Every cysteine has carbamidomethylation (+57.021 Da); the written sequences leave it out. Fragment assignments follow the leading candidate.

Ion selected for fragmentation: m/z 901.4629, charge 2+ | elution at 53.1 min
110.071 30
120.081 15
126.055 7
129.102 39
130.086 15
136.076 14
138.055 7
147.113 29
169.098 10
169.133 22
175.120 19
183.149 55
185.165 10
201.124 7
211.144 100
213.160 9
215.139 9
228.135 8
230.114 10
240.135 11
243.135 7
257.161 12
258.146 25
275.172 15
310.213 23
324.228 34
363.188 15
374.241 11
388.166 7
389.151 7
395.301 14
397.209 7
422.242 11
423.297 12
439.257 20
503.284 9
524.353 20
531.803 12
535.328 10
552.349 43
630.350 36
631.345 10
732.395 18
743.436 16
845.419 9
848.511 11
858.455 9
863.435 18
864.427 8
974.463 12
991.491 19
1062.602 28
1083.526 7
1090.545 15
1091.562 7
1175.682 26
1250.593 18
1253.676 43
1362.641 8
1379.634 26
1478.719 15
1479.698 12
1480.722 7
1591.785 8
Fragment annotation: {"y(1)+": 147.113, "y(2)+": 275.172, "y(3)+": 374.241, "y(4)+": 503.284, "y(5)+": 631.345, "y(6)+": 732.395, "y(7)+": 863.435, "y(8)+": 991.491, "y(9)+": 1090.545, "y(10)+": 1250.593, "y(11)+": 1379.634, "y(12)+": 1478.719, "y(13)+": 1591.785, "b(2)+": 211.144, "b(3)+": 324.228, "b(4)+": 423.297, "b(5)+": 552.349, "y(1)-H2O+": 129.102, "y(1)-NH3+": 130.086, "y(2)-H2O+": 257.161, "y(2)-NH3+": 258.146, "y(7)-H2O+": 845.419, "y(8)-NH3+": 974.463, "a(2)+": 183.149, "a(4)+": 395.301, "int. LV-CO": 185.165, "int. LV": 213.160, "int. VQ": 228.135, "int. TQ": 230.114, "int. PLV": 310.213, "int. CVQ": 388.166, "int. VEC": 389.151, "int. PLVE": 439.257}
Suggested sequence: LPLVECVQMTQEVQK
Conf.: very high, 99%
Modified residues: only the fixed ones
Theoretical neutral mass: 1800.9114 Da
Error: -0.1 ppm
Intensity explained: 60%
Cleavages seen: 13 of 14
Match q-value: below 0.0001
Neutral mass: 1800.911 Da

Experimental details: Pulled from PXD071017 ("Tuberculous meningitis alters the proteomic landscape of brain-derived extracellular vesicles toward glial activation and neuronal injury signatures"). In terms of species, the sample is from Oryctolagus cuniculus. Recorded for this sample: material: brain-derived extracellular vesicles. Digestion enzyme: trypsin. Recorded on Orbitrap Exploris 240.